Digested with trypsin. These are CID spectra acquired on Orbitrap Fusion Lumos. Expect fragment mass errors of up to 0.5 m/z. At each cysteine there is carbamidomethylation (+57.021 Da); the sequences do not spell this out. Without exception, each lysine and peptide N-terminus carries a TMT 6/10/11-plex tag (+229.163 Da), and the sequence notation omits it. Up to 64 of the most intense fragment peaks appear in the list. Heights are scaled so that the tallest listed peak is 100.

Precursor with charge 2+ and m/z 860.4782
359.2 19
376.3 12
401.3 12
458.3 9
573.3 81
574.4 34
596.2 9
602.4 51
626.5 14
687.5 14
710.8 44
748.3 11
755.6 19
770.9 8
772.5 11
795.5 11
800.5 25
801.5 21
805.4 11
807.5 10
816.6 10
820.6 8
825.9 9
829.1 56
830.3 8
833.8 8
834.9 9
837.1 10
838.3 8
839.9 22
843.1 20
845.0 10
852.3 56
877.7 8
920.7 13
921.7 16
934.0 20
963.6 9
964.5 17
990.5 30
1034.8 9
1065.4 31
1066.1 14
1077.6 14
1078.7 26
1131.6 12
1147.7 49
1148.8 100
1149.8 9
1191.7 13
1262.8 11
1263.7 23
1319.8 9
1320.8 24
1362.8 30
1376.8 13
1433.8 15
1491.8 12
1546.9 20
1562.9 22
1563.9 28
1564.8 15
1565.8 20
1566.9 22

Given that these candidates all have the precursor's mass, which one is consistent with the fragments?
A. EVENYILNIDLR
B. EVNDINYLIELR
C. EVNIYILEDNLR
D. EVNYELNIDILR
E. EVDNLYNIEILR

E
Totals of matched b and y ions: 3 for A, 9 for B, 5 for C, 7 for D and 12 for E.

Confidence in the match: 99%
Matched peaks:
y3 401.3
y7 920.7
y9 1147.7
y10 1262.8
b1 359.2
b2 458.3
b3 573.3
b4 687.5
b5 800.5
b6 963.6
b7 1077.6
b9 1319.8
y5-17 626.5
a5 772.5
b3 13C 574.4